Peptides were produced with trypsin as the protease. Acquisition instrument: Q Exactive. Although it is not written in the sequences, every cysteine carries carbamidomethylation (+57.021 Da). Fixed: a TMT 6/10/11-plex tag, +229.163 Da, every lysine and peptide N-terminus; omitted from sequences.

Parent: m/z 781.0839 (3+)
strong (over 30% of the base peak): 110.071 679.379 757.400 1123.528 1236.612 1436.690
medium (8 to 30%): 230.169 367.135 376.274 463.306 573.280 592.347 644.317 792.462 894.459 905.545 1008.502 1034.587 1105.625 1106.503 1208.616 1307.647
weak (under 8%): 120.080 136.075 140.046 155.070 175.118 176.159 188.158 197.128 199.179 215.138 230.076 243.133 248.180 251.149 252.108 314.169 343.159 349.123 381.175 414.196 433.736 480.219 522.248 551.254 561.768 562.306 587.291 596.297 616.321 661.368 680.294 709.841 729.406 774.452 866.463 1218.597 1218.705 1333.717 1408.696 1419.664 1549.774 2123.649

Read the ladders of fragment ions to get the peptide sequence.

The precursor ion at m/z 781.0839 carries charge 3+, so its neutral mass is 2340.230 Da.

In the y series, reading runs from the C-terminus and begins at water plus a proton (19.018):
y1 376.274: +357.256 = K(+229.16)
y2 463.306: +87.032 = S
y3 592.347: +129.041 = E
y4 679.379: +87.032 = S
y5 792.462: +113.083 = L/I
y6 905.545: +113.083 = L/I
y7 1034.587: +129.042 = E
y8 1105.625: +71.038 = A
y9 1218.705: +113.080 = L/I
Delta (MH+ - last y): 1122.53 = a gap (residues unknown)

b ladder from the N-terminus, baseline proton = 1.007:
b 573.280: +572.273 = a gap (residues unknown)
b 644.317: +71.037 = A
b 757.400: +113.083 = L/I
b 894.459: +137.059 = H
b 1008.502: +114.043 = N
b 1123.528: +115.026 = D
b 1236.612: +113.084 = L/I
b 1307.647: +71.035 = A
b 1436.690: +129.043 = E
b 1549.774: +113.084 = L/I

The steps fix <gap 572.273>ALHNDLAELLSESK, where a mass stands for residues that they leave open. Read L as L or I.

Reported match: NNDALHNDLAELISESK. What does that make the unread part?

572.273: (+229.16)-NND, 572.276 by calculation
Total: 2340.233 Da calculated, 2340.230 Da from the precursor.

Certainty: confident, 99%
Fragment annotation:
mz,ion
376.274,y1
463.306,y2
592.347,y3
679.379,y4
792.462,y5
905.545,y6
1034.587,y7
1105.625,y8
1218.705,y9
573.280,b3
644.317,b4
757.400,b5
894.459,b6
1008.502,b7
1123.528,b8
1236.612,b9
1307.647,b10
1436.690,b11
1549.774,b12
661.368,y4-H2O
774.452,y5-H2O
1106.503,b8-NH3
1218.597,b9-H2O
1419.664,b11-NH3
709.841,b11-H2O(2+)
616.321,a4
729.406,a5
866.463,a6
1208.616,a9
1408.696,a11
215.138,int(EL-CO)
230.076,int(ND)
243.133,int(EL)
251.149,int(LH)
252.108,int(HN)
314.169,int(LAE)
343.159,int(NDL)
367.135,int(HND)
414.196,int(NDAL)
480.219,int(LHND)
110.071,H immonium
230.169,intact tag